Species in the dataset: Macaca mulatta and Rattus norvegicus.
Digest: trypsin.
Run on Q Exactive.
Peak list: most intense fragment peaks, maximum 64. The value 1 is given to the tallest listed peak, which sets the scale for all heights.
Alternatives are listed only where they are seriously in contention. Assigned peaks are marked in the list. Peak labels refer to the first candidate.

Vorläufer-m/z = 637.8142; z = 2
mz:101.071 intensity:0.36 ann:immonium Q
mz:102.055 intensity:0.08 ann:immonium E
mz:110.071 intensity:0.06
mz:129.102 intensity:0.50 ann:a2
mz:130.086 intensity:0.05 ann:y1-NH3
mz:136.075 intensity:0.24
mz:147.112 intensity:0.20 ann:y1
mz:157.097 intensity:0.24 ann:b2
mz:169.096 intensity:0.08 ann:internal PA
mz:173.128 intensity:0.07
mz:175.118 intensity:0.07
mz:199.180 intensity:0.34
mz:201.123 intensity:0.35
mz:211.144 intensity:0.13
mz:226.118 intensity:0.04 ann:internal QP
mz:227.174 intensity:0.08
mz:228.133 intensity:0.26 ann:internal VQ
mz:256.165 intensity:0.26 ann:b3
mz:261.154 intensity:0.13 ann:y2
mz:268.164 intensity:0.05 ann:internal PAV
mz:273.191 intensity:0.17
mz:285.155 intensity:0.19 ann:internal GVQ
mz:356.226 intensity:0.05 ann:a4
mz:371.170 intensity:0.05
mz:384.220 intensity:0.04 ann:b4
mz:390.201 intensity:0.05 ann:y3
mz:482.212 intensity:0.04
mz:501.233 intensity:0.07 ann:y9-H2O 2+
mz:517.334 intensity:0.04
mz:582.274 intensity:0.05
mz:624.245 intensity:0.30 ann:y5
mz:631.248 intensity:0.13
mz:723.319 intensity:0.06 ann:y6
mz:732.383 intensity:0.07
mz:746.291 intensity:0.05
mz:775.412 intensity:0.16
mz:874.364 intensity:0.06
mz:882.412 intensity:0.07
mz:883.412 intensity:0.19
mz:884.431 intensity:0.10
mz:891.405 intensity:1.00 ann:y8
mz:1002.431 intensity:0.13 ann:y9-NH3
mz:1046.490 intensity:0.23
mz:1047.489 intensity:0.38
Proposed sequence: VGVQPAVCMENK - high
Error: -1.6 ppm